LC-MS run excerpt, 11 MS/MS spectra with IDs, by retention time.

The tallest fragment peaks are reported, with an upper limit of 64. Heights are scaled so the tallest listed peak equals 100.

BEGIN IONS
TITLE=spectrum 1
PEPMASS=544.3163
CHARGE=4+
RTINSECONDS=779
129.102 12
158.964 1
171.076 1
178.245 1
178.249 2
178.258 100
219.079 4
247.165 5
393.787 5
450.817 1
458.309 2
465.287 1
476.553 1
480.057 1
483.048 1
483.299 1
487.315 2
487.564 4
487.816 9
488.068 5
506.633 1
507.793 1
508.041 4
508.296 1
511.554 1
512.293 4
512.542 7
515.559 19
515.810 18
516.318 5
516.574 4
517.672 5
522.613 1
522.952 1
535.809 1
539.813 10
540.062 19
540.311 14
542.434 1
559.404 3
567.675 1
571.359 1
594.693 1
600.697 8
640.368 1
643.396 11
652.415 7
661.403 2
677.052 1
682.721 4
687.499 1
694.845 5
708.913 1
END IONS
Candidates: {"DMKVRKSSTPEEVKKRKK": "99%"}
Modifications: none
Calculated mass: 2173.2365 Da
Share of listed intensity explained: 41%
Protein: Cofilin-1 (CFL1, P23528)
Organism: Homo sapiens
Order not fixed by the main ion series: R5-K6, S7-T9, P10-E11, K15-K18
Ion assignments: {"540.062": "parent-NH3++++", "515.559": "y17++++", "515.810": "y17++++ isotope", "540.311": "parent-NH3++++ isotope", "129.102": "y1-H2O", "643.396": "y16+++", "539.813": "parent-H2O++++", "600.697": "y15+++", "393.787": "y6++", "694.845": "b12++", "219.079": "a2", "559.404": "y4", "458.309": "y7++", "687.499": "y5", "571.359": "y9++", "567.675": "y14+++", "708.913": "y12++"}

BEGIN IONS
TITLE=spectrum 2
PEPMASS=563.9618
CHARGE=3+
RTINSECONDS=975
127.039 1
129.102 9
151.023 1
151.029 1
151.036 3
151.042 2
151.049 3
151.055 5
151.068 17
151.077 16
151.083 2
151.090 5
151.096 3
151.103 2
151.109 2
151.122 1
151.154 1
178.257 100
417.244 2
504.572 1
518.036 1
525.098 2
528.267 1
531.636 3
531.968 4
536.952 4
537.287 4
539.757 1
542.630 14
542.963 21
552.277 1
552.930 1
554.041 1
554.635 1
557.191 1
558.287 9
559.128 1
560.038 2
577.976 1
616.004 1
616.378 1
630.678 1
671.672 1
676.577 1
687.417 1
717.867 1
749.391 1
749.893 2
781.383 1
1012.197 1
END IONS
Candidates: {"KENREAQM[Oxidation]AAKLER": "90%"}
Modifications: oxidation on M8
Calculated mass: 1688.8628 Da
Share of listed intensity explained: 20%
Protein: Stathmin (STMN1, P16949)
Organism: Homo sapiens
Order not fixed by the main ion series: E2-M8, A10-K11, L12-R14
Ion assignments: {"542.963": "parent-CH4SO+++ isotope", "542.630": "parent-CH4SO+++", "558.287": "parent-NH3+++", "417.244": "y3", "749.893": "b13-H2O++ isotope", "781.383": "y13++", "616.378": "y5", "687.417": "y6", "749.391": "b13-H2O++"}

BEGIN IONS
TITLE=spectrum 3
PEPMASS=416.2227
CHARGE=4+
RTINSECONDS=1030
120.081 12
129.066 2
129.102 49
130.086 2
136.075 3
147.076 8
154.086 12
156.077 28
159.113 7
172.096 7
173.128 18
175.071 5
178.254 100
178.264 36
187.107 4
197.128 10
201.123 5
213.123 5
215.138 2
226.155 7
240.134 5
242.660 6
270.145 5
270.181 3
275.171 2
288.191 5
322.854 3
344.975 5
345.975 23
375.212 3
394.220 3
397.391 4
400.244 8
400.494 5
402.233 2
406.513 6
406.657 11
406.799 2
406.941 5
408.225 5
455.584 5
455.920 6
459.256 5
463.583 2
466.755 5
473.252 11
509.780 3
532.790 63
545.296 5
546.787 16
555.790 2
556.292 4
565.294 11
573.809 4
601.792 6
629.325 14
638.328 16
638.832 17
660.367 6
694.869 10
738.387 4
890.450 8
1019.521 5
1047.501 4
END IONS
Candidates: {"VSSIEQKTEGAEKKQ": "99%"}
Modifications: none
Calculated mass: 1660.8632 Da
Share of listed intensity explained: 18%
Protein: 14-3-3 protein zeta/delta (YWHAZ, P63104)
Organism: Homo sapiens
Order not fixed by the main ion series: V1-S2, T8-E9, G10-K13
Ion assignments: {"638.832": "y11++ isotope", "638.328": "y11++", "629.325": "y11-H2O++", "565.294": "y10-NH3++", "694.869": "y12++", "147.076": "y1", "890.450": "y8", "159.113": "a2", "660.367": "y6", "187.107": "b2", "573.809": "y10++", "738.387": "y13++", "509.780": "y9++", "275.171": "y2", "463.583": "y12+++", "129.066": "y1-H2O"}

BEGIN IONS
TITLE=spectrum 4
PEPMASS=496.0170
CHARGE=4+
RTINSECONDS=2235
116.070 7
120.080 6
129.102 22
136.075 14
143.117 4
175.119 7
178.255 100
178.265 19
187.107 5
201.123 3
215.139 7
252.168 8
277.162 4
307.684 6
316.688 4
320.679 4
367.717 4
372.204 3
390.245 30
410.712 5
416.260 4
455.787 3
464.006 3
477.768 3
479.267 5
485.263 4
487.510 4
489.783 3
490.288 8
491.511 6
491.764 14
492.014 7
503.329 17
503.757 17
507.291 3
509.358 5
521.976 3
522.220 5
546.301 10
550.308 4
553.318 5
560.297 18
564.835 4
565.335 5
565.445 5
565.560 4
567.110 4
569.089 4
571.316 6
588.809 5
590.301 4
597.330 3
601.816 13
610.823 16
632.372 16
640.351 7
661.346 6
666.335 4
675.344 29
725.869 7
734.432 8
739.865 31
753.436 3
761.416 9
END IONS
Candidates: {"EQRRYVSSLTEEISKR": "90%"}
Modifications: none
Calculated mass: 1980.0389 Da
Share of listed intensity explained: 47%
Protein: Protein ERGIC-53 (LMAN1, P49257)
Organism: Homo sapiens
Order not fixed by the main ion series: E1-S8, S14-K15
Ion assignments: {"739.865": "b12++", "390.245": "y3", "675.344": "b11++", "560.297": "b9++", "503.329": "y4", "503.757": "b8++", "610.823": "b10++", "632.372": "y5", "491.764": "parent-NH3++++", "136.075": "imm. Y", "601.816": "b10-H2O++", "761.416": "y6", "252.168": "y4++", "492.014": "parent-NH3++++ isotope", "175.119": "y1", "215.139": "int. LT", "307.684": "y5-H2O++", "491.511": "parent-H2O++++", "187.107": "int. VS", "479.267": "y8-H2O++", "316.688": "y5++", "666.335": "b11-H2O++", "201.123": "int. SL", "372.204": "y6-H2O++"}

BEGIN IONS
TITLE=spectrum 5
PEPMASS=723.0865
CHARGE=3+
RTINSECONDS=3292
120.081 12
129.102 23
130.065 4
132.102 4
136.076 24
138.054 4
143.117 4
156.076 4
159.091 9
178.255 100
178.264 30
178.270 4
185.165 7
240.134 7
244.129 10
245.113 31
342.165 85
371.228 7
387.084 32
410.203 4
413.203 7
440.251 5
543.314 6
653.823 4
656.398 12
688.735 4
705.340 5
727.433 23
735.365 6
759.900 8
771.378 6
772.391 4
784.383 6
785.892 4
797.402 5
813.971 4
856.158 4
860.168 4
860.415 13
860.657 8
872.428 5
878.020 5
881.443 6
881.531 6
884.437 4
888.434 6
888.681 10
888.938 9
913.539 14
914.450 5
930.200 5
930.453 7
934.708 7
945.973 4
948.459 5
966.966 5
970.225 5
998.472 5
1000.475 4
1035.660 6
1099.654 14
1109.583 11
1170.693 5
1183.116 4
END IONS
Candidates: {"KEITALAPSTM[Oxidation]KIKIIAPPE": "90%"}
Modifications: oxidation on M11
Calculated mass: 2166.2334 Da
Share of listed intensity explained: 28%
Order not fixed by the main ion series: K1-I3, T4-A5, P8-I16, P19-E20
Ion assignments: {"342.165": "y3", "245.113": "y2", "727.433": "b7", "913.539": "b17++", "656.398": "b6", "240.134": "b2-H2O", "413.203": "y4", "371.228": "b3", "543.314": "b5", "878.020": "b16++"}

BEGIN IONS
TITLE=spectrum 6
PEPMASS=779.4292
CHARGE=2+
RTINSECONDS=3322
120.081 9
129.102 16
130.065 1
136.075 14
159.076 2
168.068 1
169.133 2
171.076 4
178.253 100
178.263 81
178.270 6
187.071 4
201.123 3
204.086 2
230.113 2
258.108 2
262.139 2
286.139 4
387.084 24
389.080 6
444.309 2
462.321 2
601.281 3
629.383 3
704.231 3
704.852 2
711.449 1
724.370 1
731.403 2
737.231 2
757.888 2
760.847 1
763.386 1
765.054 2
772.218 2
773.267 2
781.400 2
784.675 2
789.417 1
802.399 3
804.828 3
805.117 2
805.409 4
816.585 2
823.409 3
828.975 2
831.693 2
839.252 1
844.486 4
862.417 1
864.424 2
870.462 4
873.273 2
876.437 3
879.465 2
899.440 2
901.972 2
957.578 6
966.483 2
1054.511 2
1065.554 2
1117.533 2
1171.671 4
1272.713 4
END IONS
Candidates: {"DAVTDVIIKNNLKD": "90%"}
Modifications: none
Calculated mass: 1556.8410 Da
Share of listed intensity explained: 9%
Order not fixed by the main ion series: D1-A2, D5-V6, K9-L12, K13-D14
Ion assignments: {"957.578": "y8", "187.071": "b2", "1272.713": "y11", "1171.671": "y10", "286.139": "b3", "844.486": "y7", "601.281": "b6", "262.139": "y2", "731.403": "y6", "159.076": "a2"}

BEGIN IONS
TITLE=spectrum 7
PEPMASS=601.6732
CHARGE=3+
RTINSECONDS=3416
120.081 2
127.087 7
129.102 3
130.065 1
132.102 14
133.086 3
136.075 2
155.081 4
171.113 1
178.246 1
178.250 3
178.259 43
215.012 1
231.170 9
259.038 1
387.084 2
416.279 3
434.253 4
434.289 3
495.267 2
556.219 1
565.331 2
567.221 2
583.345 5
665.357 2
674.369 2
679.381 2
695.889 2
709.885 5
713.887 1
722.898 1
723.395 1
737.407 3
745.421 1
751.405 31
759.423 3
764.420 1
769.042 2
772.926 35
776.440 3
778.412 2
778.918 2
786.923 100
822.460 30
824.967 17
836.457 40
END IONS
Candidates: {"GPPPRPQLRATWSGAVL": "90%"}
Modifications: none
Calculated mass: 1801.9951 Da
Share of listed intensity explained: 58%
Protein: Alpha-1B-glycoprotein (A1BG, P04217)
Organism: Homo sapiens
Order not fixed by the main ion series: G1-P2, P4-W12
Ion assignments: {"786.923": "b15++", "836.457": "b16++", "751.405": "b14++", "824.967": "y15++", "132.102": "y1", "231.170": "y2", "127.087": "a2", "155.081": "b2", "776.440": "y14++", "778.918": "b15-NH3++ isotope", "778.412": "b15-NH3++", "679.381": "b12++", "723.395": "b13++ isotope", "722.898": "b13++", "713.887": "b13-H2O++", "171.113": "int. AV"}

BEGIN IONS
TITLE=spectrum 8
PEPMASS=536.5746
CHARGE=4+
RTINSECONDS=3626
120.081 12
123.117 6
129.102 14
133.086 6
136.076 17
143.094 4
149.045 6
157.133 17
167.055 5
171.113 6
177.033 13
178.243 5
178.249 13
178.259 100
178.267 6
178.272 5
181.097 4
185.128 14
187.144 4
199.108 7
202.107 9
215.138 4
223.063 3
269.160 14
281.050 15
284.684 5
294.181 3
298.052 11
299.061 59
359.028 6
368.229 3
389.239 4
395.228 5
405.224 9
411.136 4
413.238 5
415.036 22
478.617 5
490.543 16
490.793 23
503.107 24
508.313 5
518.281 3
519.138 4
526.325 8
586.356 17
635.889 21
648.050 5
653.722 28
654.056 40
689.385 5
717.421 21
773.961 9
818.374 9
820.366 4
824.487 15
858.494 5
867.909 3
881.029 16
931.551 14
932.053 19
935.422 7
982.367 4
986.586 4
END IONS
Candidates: {"IAPTLTLYVGKKQLVEIEK": "99%"}
Modifications: none
Calculated mass: 2142.2664 Da
Share of listed intensity explained: 44%
Order not fixed by the main ion series: I1-A2, G10-K11, Q13-V15, I17-K19
Ion assignments: {"654.056": "y17+++ isotope", "653.722": "y17+++", "490.793": "y17++++ isotope", "635.889": "y11++", "717.421": "y12++", "932.053": "y16++ isotope", "586.356": "y10++", "136.076": "imm. Y", "157.133": "a2", "490.543": "y17++++", "881.029": "y15++", "824.487": "y14++", "931.551": "y16++", "185.128": "b2", "129.102": "y1-H2O", "773.961": "y13++", "526.325": "int. PTLTL", "413.238": "int. PTLT", "689.385": "int. PTLTLY", "858.494": "y7", "478.617": "y12+++", "389.239": "y3", "986.586": "y8", "518.281": "y4"}

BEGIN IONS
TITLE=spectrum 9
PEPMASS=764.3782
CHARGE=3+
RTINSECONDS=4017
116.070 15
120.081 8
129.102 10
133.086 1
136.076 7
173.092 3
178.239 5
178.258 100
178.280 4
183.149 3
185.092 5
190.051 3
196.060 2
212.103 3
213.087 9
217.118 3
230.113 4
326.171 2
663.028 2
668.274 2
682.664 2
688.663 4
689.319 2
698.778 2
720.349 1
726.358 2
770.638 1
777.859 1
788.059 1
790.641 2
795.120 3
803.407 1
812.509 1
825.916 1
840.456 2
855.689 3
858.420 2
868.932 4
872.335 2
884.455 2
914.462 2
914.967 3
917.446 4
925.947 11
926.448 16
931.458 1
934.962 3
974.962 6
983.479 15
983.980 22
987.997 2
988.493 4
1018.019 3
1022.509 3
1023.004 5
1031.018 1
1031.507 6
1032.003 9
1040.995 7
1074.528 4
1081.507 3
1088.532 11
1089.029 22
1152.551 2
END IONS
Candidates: {"LPDPSGQWRDTRVYGVFSNP": "90%"}
Modifications: none
Calculated mass: 2290.1131 Da
Share of listed intensity explained: 49%
Protein: Semaphorin-7A (SEMA7A, O75326)
Organism: Homo sapiens
Order not fixed by the main ion series: L1-P2, S5-D10, T11-V16
Ion assignments: {"1089.029": "b19++ isotope", "983.980": "y17++ isotope", "926.448": "y16-NH3++", "116.070": "y1", "983.479": "y17++", "1088.532": "b19++", "925.947": "y16-H2O++", "213.087": "y2-NH3", "1032.003": "b18++ isotope", "120.081": "imm. F", "136.076": "imm. Y", "1040.995": "y18++", "974.962": "y17-NH3++", "1031.507": "b18++", "1023.004": "b18-NH3++", "230.113": "y2", "212.103": "y2-H2O", "914.967": "b16++ isotope", "934.962": "y16++", "183.149": "a2", "1022.509": "b18-H2O++", "987.997": "b17++", "914.462": "b16++", "1152.551": "b10", "326.171": "b3"}

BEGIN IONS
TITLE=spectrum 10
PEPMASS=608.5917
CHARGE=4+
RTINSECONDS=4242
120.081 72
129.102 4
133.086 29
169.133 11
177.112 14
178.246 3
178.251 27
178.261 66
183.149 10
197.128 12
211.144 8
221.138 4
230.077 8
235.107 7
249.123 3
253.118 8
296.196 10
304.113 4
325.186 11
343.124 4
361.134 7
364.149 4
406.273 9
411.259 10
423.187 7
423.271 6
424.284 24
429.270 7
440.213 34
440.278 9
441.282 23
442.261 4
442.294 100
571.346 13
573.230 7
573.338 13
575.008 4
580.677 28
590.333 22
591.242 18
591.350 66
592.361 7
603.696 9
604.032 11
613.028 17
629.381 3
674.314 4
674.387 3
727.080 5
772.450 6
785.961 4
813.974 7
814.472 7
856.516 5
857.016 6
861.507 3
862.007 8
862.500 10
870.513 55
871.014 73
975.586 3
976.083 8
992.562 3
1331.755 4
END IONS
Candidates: {"PVVIKNKTWKFVEGLPINDFS": "90%"}
Modifications: none
Calculated mass: 2430.3311 Da
Share of listed intensity explained: 38%
Protein: Malate dehydrogenase, cytoplasmic (MDH1, P40925)
Organism: Homo sapiens
Order not fixed by the main ion series: P1-V2, I4-G14, N18-D19, F20-S21
Ion assignments: {"871.014": "b15++ isotope", "120.081": "imm. F", "870.513": "b15++", "440.213": "int. PIND", "580.677": "b15+++", "613.028": "b16+++", "197.128": "b2", "325.186": "int. PIN", "169.133": "a2", "296.196": "b3", "862.007": "b15-NH3++", "253.118": "y2", "814.472": "b14++ isotope", "235.107": "y2-H2O", "813.974": "b14++", "727.080": "b19+++", "674.314": "y6-H2O", "861.507": "b15-H2O++", "975.586": "b17++"}

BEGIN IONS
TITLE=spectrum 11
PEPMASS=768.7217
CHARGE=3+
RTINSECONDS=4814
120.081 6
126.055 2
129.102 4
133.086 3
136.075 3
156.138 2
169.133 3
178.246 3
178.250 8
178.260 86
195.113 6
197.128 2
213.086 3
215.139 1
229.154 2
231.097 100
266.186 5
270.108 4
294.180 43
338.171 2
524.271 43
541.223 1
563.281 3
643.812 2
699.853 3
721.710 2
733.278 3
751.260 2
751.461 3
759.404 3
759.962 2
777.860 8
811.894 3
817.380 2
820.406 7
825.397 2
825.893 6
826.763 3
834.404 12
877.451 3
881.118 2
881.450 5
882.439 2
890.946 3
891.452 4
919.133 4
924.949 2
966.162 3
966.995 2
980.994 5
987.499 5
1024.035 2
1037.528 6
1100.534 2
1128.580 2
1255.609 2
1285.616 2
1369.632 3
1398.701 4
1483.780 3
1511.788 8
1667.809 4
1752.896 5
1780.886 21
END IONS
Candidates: {"GPDPSSPAFRIEDANLIPPVPD": "90%"}
Modifications: none
Calculated mass: 2303.1434 Da
Share of listed intensity explained: 57%
Protein: Thrombospondin-1 (THBS1, P07996)
Organism: Homo sapiens
Order not fixed by the main ion series: G1-D3, P4-S6, P7-I11, E12-D13, A14-N15, P18-V20, P21-D22
Ion assignments: {"231.097": "y2", "524.271": "y5", "294.180": "int. PPV", "1780.886": "b17", "834.404": "b16++", "777.860": "b15++", "195.113": "int. PP", "1037.528": "b20++", "825.893": "b16-NH3++", "120.081": "imm. F", "1752.896": "a17", "1667.809": "b16", "270.108": "b3", "891.452": "b17++ isotope", "563.281": "b11++", "169.133": "int. PV-CO", "1369.632": "b13", "213.086": "y2-H2O", "890.946": "b17++", "197.128": "int. PV", "882.439": "b17-NH3++", "825.397": "b16-H2O++", "541.223": "b6"}

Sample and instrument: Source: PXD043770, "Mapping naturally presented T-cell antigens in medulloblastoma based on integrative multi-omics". Sample organism: Homo sapiens. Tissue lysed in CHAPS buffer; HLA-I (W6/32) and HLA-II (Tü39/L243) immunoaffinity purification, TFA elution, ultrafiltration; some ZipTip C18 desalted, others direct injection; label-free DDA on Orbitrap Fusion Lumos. The sample: material: brain tumor tissue; clinical group: medulloblastoma; extract: HLA class II immunoprecipitation (Tü39 and L243). Enzyme: none (no digestion step). Precursors were fragmented using HCD; instrument: Orbitrap Fusion Lumos.